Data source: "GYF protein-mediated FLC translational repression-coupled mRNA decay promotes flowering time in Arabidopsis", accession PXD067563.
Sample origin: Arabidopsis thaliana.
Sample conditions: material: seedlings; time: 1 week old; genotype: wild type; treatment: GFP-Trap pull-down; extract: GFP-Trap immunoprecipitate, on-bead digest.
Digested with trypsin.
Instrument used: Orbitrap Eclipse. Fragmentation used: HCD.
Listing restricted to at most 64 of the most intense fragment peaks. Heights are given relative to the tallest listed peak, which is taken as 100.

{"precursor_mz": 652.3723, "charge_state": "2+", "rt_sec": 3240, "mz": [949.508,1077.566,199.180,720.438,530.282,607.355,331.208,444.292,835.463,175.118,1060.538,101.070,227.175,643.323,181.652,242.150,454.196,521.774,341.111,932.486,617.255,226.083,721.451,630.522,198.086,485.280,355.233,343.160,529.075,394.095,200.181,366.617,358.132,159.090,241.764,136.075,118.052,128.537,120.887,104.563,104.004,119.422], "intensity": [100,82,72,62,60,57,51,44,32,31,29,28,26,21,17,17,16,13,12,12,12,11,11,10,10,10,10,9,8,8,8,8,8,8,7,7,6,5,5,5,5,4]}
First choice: LLQNDLYLGVR
How sure: confident
Formula: C59H98N16O17; Precursor mass error: +0.4 ppm; Bond coverage: 8 of 10; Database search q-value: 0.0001; Measured neutral mass: 1302.730 Da
Fragment assignments: imm. Q = 101.070 | imm. Y = 136.075 | y1 = 175.118 | a2 = 199.180 | a2 isotope = 200.181 | b2 = 227.175 | internal-LQ = 242.150 | y3 = 331.208 | internal-NDL = 343.160 | b3 = 355.233 | internal-QND = 358.132 | y4 = 444.292 | y9-H2O^2+ = 530.282 | y5 = 607.355 | y6 = 720.438 | y7 = 835.463 | y8-NH3 = 932.486 | y8 = 949.508 | y9-NH3 = 1060.538 | y9 = 1077.566